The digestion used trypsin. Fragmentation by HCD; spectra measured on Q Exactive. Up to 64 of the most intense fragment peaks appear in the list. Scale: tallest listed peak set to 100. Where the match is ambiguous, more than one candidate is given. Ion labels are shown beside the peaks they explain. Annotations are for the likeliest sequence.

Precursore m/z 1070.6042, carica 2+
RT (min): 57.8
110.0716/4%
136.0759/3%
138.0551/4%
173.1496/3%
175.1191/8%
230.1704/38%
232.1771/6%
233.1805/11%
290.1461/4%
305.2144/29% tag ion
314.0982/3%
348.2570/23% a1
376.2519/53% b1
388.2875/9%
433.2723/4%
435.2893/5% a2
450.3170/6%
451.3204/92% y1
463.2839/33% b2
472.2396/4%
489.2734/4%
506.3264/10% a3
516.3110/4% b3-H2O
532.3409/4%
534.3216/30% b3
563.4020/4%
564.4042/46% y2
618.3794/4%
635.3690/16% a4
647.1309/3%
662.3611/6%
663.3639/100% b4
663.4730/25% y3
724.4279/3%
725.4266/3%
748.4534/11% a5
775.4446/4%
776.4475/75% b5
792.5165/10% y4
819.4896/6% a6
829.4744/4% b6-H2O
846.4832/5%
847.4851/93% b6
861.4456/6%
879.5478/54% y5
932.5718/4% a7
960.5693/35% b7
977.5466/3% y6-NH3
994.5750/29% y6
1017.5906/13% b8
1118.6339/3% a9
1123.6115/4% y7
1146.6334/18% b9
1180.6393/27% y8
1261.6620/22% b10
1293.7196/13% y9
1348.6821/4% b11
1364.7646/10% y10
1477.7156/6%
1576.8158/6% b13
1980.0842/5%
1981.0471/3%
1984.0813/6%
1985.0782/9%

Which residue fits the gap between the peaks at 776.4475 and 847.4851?
A residue mass of 71.0371, that of alanine (A), matches the observed gap of 71.0376.

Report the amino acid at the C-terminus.
Lysine, symbol K.

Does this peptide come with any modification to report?
Yes. Mods: a TMTpro tag on the N-terminus, deamidation on N10 and a TMTpro tag on K15.

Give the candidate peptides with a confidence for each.
1. (tmtpro)-ASAELALGEN(deam)SEVLK(tmtpro), 99%

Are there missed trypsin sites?
Zero.

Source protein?
Aspartate aminotransferase, mitochondrial (GOT2, P00505), residues 108 to 122.

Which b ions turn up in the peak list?
b1, b2, b3, b4, b5, b6, b7, b8, b9, b10, b11 and b13.